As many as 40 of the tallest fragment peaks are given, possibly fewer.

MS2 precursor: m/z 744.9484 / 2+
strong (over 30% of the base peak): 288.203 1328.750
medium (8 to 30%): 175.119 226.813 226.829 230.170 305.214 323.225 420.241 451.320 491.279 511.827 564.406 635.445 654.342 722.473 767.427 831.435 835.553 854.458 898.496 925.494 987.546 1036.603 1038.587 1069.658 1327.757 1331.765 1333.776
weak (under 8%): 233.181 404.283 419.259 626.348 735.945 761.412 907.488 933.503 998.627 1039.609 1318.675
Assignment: (tmtpro)-DAYLSALK(tmtpro) (almost certain)
Chemical formula: C56[13C]14H115N11[15N]4O19; Calculated monoisotopic mass: 1487.8845 Da; Share of listed intensity explained: 38%; Neutral mass: 1487.882 Da; Order not fixed by the main ion series: none
Fragment assignments: tag ion = 305.214 | b1 = 420.241 | y1 = 451.320 | b2 = 491.279 | y2 = 564.406 | a3 = 626.348 | y3 = 635.445 | b3 = 654.342 | y4 = 722.473 | p-H2O++ = 735.945 | b4 = 767.427 | y5 = 835.553 | b5 = 854.458 | b6-H2O = 907.488 | b6 = 925.494 | y6 = 998.627 | b7 = 1038.587 | y7 = 1069.658

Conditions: Digested with trypsin. Spectra were acquired on Orbitrap Fusion Lumos.